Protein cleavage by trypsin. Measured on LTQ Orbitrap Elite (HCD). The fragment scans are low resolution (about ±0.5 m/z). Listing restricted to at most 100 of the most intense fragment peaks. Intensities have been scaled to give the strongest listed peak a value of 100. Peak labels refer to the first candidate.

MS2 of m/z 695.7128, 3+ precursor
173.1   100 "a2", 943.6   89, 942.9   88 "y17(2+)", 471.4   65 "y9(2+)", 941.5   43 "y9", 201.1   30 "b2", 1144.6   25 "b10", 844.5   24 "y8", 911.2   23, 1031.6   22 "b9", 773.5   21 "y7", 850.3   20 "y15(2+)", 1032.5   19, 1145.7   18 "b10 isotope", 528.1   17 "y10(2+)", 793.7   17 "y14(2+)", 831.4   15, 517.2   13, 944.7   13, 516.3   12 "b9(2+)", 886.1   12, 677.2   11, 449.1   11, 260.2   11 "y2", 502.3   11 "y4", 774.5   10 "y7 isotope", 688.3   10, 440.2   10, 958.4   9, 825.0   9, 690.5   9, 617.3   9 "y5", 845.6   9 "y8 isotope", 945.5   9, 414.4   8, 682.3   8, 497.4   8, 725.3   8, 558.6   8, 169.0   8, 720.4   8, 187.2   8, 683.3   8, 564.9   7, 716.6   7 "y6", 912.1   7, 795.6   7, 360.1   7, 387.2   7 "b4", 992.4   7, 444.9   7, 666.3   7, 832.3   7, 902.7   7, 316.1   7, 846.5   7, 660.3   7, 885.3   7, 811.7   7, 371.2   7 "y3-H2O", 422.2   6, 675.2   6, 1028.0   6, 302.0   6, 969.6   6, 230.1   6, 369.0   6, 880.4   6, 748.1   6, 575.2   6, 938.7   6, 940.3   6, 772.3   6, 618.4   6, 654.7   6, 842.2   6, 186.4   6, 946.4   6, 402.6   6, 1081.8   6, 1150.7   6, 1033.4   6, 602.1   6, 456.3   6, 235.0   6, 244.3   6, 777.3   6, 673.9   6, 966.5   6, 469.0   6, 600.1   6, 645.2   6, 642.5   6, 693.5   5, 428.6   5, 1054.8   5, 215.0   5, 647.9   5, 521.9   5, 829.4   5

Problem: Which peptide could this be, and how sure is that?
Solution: TVDALM(+15.99)RLDLPAGVDIEIK [secure]